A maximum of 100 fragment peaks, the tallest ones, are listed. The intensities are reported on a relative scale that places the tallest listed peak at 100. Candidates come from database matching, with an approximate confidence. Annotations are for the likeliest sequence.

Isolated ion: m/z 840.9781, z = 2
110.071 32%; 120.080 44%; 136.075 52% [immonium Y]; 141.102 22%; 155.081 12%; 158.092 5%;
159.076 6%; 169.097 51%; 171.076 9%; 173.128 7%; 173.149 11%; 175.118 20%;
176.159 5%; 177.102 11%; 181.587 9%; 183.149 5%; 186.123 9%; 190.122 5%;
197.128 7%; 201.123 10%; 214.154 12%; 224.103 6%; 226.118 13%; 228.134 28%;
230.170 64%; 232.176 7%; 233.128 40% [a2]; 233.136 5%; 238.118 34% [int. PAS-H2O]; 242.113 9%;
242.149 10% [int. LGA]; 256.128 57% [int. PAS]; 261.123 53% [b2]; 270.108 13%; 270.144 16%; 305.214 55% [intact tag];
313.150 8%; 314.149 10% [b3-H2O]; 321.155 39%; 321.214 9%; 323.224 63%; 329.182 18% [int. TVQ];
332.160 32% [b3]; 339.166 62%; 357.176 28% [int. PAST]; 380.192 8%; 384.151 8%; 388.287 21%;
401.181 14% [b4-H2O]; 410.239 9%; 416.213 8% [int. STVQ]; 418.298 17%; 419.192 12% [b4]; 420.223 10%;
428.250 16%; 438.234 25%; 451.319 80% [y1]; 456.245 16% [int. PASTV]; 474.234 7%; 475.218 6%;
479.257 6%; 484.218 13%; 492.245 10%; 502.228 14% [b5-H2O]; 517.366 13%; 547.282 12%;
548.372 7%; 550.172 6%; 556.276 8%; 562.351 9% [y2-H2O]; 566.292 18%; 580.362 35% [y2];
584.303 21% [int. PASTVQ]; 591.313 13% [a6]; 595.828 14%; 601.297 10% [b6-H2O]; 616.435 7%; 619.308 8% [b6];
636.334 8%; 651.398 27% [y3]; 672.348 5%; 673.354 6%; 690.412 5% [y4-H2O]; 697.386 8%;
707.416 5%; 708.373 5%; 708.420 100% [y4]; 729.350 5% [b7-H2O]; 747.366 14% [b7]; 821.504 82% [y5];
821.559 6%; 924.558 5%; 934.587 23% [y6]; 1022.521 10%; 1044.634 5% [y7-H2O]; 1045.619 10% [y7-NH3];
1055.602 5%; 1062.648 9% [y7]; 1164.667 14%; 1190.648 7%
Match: YPASTVQILGAEK(+304.21)
Probability: 99%
Next best: nothing close
Modifications: a TMTpro tag on K13; Monoisotopic mass: 1679.9419 Da; Precursor mass error: -0.1 ppm; Intensity explained: 49%; Backbone bonds with an ion: 10 of 12; Source protein: Nucleolar protein 56 (Nop56, Q9D6Z1); Protein positions: 321-333; Precursor neutral mass: 1679.942 Da; Residues whose order the peaks leave open: Y1-P2, T5-V6

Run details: The specimen is from Mus musculus. Recorded for this sample: material: chondrocytes; extract: total protein (unenriched); fraction: 01. The enzyme used for digestion was trypsin. The mass spectrometer used for acquisition was Orbitrap Fusion Lumos.